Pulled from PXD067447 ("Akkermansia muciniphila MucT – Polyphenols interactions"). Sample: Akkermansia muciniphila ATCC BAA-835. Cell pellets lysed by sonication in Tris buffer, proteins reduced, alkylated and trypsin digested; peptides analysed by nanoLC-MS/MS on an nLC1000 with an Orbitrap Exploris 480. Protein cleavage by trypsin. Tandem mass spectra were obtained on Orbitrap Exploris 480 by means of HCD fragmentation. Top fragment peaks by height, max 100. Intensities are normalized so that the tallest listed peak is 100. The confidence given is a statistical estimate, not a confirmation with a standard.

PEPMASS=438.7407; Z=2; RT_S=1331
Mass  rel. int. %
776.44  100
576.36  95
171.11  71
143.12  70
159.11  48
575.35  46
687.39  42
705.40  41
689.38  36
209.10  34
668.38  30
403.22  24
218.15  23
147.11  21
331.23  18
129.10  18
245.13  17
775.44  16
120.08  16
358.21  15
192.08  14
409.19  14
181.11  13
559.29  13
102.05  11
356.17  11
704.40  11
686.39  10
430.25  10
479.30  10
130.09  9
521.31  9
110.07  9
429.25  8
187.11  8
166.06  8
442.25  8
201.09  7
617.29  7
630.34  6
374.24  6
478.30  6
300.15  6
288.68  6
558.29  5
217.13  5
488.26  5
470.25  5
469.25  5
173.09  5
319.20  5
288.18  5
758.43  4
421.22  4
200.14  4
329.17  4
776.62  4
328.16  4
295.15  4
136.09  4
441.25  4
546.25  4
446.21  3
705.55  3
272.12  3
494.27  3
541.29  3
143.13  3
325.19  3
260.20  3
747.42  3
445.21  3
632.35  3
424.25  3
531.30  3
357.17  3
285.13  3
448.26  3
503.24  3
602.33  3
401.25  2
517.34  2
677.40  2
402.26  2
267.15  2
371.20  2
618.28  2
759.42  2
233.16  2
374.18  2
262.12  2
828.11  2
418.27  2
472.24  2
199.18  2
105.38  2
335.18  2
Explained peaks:
- 147.11: y1 +K
- 260.20: y2 +L
- 374.24: y3 +N
- 521.31: y4 +F
- 668.38: y5 +F
- 403.22: y6++ +H
- 209.10: b2 +AH
- 356.17: b3 +F
- 503.24: b4 +F
- 617.29: b5 +N
- 129.10: y1-H2O
- 130.09: y1-NH3
- 181.11: a2
- 110.07: H immonium
- 120.08: F immonium
Candidate: AHFFNLK (near certain)
Chemical formula: C43H61N11O9
Theoretical neutral mass: 875.4654 Da
Precursor mass error: +1.7 ppm
Explained intensity: 18%
Organism: Akkermansia muciniphila
Likely also present: VAEPFLAK/2 at m/z 437.76, with b2 171.11, y2 218.15, b3 300.15, y3 331.23, y4 478.30, y5 575.35, y6 704.40, y7 775.44